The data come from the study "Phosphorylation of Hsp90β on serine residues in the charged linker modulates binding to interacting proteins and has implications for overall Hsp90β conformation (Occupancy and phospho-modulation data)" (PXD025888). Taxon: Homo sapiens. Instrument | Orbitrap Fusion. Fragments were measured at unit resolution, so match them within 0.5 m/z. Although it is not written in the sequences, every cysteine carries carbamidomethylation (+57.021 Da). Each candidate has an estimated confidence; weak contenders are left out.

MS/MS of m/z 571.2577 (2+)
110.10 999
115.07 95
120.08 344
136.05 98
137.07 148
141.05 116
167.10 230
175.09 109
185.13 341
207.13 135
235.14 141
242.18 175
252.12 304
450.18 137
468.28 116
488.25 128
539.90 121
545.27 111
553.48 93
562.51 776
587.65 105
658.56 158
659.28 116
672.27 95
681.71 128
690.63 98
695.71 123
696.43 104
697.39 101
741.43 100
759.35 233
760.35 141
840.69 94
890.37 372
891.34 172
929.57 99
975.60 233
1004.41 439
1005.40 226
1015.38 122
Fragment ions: 185.13 y1, 242.18 y2, 468.28 y4, 759.35 y7, 890.37 y8, 1004.41 y9, 252.12 b2, 167.10 y1-H2O, 235.14 b2-NH3, 562.51 p-H2O^2, 120.08 immonium F, 760.35 y7 iso1, 891.34 y8 iso1, 1005.40 y9 iso1
Top hit: HNMGSFPEGR(+10) - firm, 99%
PTMs: a heavy SILAC label on R10
Chemical formula: C41[13C]6H70N12[15N]4O15S
Bonds covered: 6 of 9
Protein: RNA-binding protein 12B (RBM12B, Q8IXT5)
Position in protein: 901-910
Observed mass: 1140.501 Da
Stretches of unproven order: G4-F6, P7-E8